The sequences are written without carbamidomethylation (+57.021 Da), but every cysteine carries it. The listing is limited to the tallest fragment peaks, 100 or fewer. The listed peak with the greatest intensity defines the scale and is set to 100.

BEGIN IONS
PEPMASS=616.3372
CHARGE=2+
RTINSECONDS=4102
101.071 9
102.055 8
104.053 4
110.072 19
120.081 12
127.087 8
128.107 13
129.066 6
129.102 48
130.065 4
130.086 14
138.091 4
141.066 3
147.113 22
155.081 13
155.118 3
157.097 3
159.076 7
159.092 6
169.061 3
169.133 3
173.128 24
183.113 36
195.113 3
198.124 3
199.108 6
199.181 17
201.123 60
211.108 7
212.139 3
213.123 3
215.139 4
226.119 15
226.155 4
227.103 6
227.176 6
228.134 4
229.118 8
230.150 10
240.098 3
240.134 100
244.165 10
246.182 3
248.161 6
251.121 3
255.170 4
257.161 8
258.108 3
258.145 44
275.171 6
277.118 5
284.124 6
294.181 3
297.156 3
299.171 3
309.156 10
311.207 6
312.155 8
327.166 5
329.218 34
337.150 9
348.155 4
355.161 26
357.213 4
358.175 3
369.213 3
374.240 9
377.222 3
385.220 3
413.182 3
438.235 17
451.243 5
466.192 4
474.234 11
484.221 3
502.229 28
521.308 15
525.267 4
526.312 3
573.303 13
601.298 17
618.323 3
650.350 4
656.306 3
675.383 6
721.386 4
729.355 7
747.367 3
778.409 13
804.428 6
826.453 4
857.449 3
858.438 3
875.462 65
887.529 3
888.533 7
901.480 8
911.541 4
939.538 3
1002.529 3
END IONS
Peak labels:
imm. Q: 101.07
imm. E: 102.06
imm. F: 120.08
PG-CO internal: 127.09
GA internal: 129.07
y1-H2O: 129.10
y1-NH3: 130.09
TG-H2O internal: 141.07
y1: 147.11
PG internal: 155.08
GV internal: 157.10
TG internal: 159.08
a2: 173.13
b2-H2O: 183.11
b2: 201.12
PGA internal: 226.12
VQ internal: 228.13
a3: 230.15
GAE-H2O internal: 240.10
b3-H2O: 240.13
y2-H2O: 257.16
GAE internal: 258.11
b3: 258.15
y2: 275.17
EF internal: 277.12
a4: 329.22
AEF internal: 348.16
PGAE internal: 355.16
b4: 357.21
y3: 374.24
y8++: 438.24
PGAEF internal: 502.23
y4: 521.31
PGAEFV internal: 601.30
y5: 650.35
y6: 721.39
y7: 778.41
y8-H2O: 857.45
b9: 858.44
y8: 875.46
Suggested sequence: VTGVPGAEFVQK - 99%
Modifications: none
Elemental formula: C56H90N14O17
Theoretical neutral mass: 1230.6608 Da
Error: -0.8 ppm
Bonds covered: 10 of 11
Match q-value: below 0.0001
Taxon: Mus musculus
Observed mass: 1230.660 Da

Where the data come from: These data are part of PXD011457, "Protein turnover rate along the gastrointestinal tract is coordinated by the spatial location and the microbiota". The sample was obtained from Mus musculus. Sample details: fraction: SAX fraction pH 11. The proteins underwent trypsin digestion. The technique used to fragment the peptides was HCD.